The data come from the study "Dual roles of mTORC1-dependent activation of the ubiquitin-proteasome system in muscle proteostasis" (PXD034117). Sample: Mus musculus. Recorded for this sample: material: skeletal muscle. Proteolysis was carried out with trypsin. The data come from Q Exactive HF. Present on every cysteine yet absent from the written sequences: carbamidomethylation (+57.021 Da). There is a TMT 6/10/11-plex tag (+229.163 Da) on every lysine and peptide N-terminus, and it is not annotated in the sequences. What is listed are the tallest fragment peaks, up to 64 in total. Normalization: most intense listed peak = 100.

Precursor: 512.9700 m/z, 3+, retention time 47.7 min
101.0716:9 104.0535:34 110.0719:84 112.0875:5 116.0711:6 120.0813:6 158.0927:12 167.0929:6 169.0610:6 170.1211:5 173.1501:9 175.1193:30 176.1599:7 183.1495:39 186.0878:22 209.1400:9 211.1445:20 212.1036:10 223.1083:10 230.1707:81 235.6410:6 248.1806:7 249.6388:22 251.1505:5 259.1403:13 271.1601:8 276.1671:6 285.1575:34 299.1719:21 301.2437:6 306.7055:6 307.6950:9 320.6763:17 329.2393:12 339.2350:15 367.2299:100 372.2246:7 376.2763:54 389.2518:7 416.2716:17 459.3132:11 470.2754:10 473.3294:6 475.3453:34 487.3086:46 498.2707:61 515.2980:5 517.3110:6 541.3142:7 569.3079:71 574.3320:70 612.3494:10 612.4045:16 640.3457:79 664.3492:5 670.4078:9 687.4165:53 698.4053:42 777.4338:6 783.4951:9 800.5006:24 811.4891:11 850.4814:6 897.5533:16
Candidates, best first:
1. HMAAPLIGQLTR [0.99]
Share of listed intensity explained: 71%
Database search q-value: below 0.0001
Protein match: Laminin subunit alpha-2 (Lama2, Q60675)
Residues: 1286-1297
Organism: Mus musculus
Labelled peaks:
101.0716 9 immonium Q
104.0535 34 immonium M
110.0719 84 immonium H
112.0875 5 immonium R-NH3
116.0711 6 n/a
120.0813 6 n/a
158.0927 12 y(1)-NH3
167.0929 6 n/a
169.0610 6 n/a
170.1211 5 n/a
173.1501 9 n/a
175.1193 30 y(1)
176.1599 7 n/a
183.1495 39 internal PL-CO
186.0878 22 internal GQ
209.1400 9 n/a
211.1445 20 internal PL
212.1036 10 n/a
223.1083 10 n/a
230.1707 81 whole tag
235.6410 6 n/a
248.1806 7 n/a
249.6388 22 b(2)^2+
251.1505 5 n/a
259.1403 13 y(2)-NH3
271.1601 8 n/a
276.1671 6 y(2)
285.1575 34 b(3)^2+
299.1719 21 internal IGQ
301.2437 6 n/a
306.7055 6 n/a
307.6950 9 n/a
320.6763 17 b(4)^2+
329.2393 12 n/a
339.2350 15 a(1)
367.2299 100 b(1)
372.2246 7 y(3)-NH3
376.2763 54 n/a
389.2518 7 y(3)
416.2716 17 n/a
459.3132 11 n/a
470.2754 10 a(2)
473.3294 6 n/a
475.3453 34 n/a
487.3086 46 n/a
498.2707 61 b(2)
515.2980 5 n/a
517.3110 6 y(4)
541.3142 7 a(3)
569.3079 71 b(3)
574.3320 70 y(5)
612.3494 10 a(4)
612.4045 16 n/a
640.3457 79 b(4)
664.3492 5 n/a
670.4078 9 n/a
687.4165 53 y(6)
698.4053 42 n/a
777.4338 6 n/a
783.4951 9 n/a
800.5006 24 y(7)
811.4891 11 n/a
850.4814 6 b(6)
897.5533 16 y(8)